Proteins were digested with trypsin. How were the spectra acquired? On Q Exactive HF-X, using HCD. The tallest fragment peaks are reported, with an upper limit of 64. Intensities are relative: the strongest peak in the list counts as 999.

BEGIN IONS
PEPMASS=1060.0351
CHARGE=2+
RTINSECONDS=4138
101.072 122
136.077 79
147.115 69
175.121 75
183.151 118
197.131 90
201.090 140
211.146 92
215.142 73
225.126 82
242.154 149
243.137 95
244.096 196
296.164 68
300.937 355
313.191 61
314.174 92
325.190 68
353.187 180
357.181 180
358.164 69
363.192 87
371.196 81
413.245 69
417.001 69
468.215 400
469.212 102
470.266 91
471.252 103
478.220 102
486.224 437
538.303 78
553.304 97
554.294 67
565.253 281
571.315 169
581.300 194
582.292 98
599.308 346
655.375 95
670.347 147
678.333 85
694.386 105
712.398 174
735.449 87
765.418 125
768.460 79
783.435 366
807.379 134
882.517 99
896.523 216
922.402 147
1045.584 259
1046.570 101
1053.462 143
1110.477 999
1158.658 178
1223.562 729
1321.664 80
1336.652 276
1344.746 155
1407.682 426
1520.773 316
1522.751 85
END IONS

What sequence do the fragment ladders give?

The 2+ precursor ion, m/z 1060.0351, has neutral mass 2118.056 Da.

y series (read from the C-terminus; start 19.018, water plus a proton):
y1 147.115: +128.097 = K
y3 363.192: +216.077 = a gap that could be D + T, or E + S
y4 478.220: +115.028 = D
y5 565.253: +87.033 = S
y6 678.333: +113.080 = L/I
y7 807.379: +129.046 = E
y8 922.402: +115.023 = D
y9 1053.462: +131.060 = M
y10 1110.477: +57.015 = G
y11 1223.562: +113.085 = L/I
y12 1336.652: +113.090 = L/I
y13 1407.682: +71.030 = A
y14 1520.773: +113.091 = L/I
From the last y ion to the whole peptide (MH+): 598.29 = residues not identified by this step

Starting from a proton (1.007), the b series reads from the N-terminus:
b2 243.137: +242.130 = a gap that could be E + L/I, or K + N
b3 371.196: +128.059 = Q
b4 486.224: +115.028 = D
b5 599.308: +113.084 = L/I
b6 712.398: +113.090 = L/I
b7 783.435: +71.037 = A
b8 896.523: +113.088 = L/I

That gives {242.130}QDLLALLGMDELSD{216.077}K; these steps do not settle the rest. Mass does not tell L from I, so L stands for either.

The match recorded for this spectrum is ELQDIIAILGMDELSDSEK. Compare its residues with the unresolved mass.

242.130: EL, 242.127 by calculation
216.077: SE, 216.075 by calculation
Its calculated mass is 2118.040 Da, and the precursor gives 2118.056.

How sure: 90%
Matched peaks:
imm(Q) 101.072
y1+ 147.115
a2+ 215.142
b2-H2O+ 225.126
internal LQ 242.154
b2+ 243.137
internal QD 244.096
b3-H2O+ 353.187
internal LQD 357.181
internal DEL 358.164
y3+ 363.192
b3+ 371.196
internal DIIA 413.245
b4-H2O+ 468.215
internal LQDI 470.266
y4+ 478.220
b4+ 486.224
y5+ 565.253
a5+ 571.315
b5-H2O+ 581.300
b5-NH3+ 582.292
b5+ 599.308
y6+ 678.333
b6-H2O+ 694.386
b6+ 712.398
b7-H2O+ 765.418
b7+ 783.435
y7+ 807.379
b8+ 896.523
y8+ 922.402
y9+ 1053.462
y10+ 1110.477
y11+ 1223.562
y12+ 1336.652
y13+ 1407.682
y14+ 1520.773